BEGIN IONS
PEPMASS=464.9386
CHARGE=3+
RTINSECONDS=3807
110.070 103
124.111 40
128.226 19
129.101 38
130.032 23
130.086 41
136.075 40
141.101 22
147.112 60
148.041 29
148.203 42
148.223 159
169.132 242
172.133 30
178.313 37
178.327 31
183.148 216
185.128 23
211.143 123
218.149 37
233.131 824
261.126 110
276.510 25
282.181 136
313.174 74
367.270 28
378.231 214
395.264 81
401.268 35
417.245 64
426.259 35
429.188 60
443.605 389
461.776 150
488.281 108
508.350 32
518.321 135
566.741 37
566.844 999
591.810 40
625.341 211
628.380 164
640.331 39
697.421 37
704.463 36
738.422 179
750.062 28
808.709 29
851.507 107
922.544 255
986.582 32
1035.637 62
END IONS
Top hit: M(ox)LPLALLHAAQAK - near certain, 99%
Mods: oxidation on M1; Precursor mass error: -1.4 ppm; Backbone bonds with an ion: 10 of 12; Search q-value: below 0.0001
Assigned peaks: 110.070 [imm(H)], 129.101 [y1-18], 130.086 [y1-17], 147.112 [y1], 183.148 [internal LP-28], 185.128 [internal LA], 211.143 [internal LP], 218.149 [y2], 233.131 [a2], 261.126 [b2], 282.181 [internal PLA], 313.174 [y6^2], 378.231 [y11^3], 395.264 [internal LPLA], 417.245 [y4], 426.259 [y8^2], 443.605 [precursor-64^3], 461.776 [y9^2], 488.281 [y5], 508.350 [internal PLALL], 518.321 [y10^2], 566.844 [y11^2], 625.341 [y6], 704.463 [b7-64], 738.422 [y7], 851.507 [y8], 922.544 [y9], 1035.637 [y10]

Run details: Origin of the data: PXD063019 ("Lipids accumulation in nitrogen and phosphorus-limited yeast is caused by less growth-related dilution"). The study's record names Yarrowia lipolytica and Rhodotorula toruloides. The sample: strain: IFO0880; material: cells; method: label-free data-dependent acquisition, Orbitrap Fusion Lumos. Protease: trypsin. Fragmented using HCD.